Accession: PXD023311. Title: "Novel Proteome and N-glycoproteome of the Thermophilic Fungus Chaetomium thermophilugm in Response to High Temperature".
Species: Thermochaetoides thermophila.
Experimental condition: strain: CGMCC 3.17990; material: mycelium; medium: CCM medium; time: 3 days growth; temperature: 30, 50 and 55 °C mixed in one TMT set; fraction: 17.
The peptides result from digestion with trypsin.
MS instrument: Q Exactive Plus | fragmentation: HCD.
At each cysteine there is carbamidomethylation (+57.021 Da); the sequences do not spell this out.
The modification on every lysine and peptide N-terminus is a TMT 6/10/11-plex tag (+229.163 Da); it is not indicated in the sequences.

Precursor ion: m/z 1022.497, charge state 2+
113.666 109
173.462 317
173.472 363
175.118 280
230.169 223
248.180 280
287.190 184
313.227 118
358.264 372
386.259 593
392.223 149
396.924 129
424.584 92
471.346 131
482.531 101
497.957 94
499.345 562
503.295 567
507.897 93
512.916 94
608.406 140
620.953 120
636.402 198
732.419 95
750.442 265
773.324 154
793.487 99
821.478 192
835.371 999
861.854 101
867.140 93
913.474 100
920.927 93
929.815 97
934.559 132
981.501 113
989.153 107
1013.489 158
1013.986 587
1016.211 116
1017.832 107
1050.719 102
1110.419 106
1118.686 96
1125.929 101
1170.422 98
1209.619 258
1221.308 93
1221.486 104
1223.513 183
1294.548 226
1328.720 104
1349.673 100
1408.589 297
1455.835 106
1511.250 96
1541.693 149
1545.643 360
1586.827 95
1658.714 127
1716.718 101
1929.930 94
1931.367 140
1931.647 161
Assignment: GVIHNALCDGCDNTIR
Conf.: 99%
Elemental formula: C80[13C]4H139N26[15N]O28S2 | Matched intensity: 62% | Bond coverage: 10 of 15 | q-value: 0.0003 | Protein match: Zinc-binding domain-containing protein (CTHT_0062850, G0SE85) | Location: 400-415 | Stretches of unproven order: C8-D9, G10-D12, N13-I15
Peaks accounted for: 175.118 [y1+] | 230.169 [tag ion] | 287.190 [b1+] | 358.264 [a2+] | 386.259 [b2+] | 471.346 [a3+] | 499.345 [b3+] | 503.295 [y4+] | 608.406 [a4+] | 636.402 [b4+] | 750.442 [b5+] | 773.324 [y13++] | 793.487 [a6+] | 821.478 [b6+] | 835.371 [y7+] | 934.559 [b7+] | 1013.489 [precursor-H2O++] | 1013.986 [precursor-NH3++] | 1110.419 [y9+] | 1209.619 [b9+] | 1223.513 [y10+] | 1294.548 [y11+] | 1408.589 [y12+] | 1541.693 [b12+] | 1545.643 [y13+] | 1658.714 [y14+]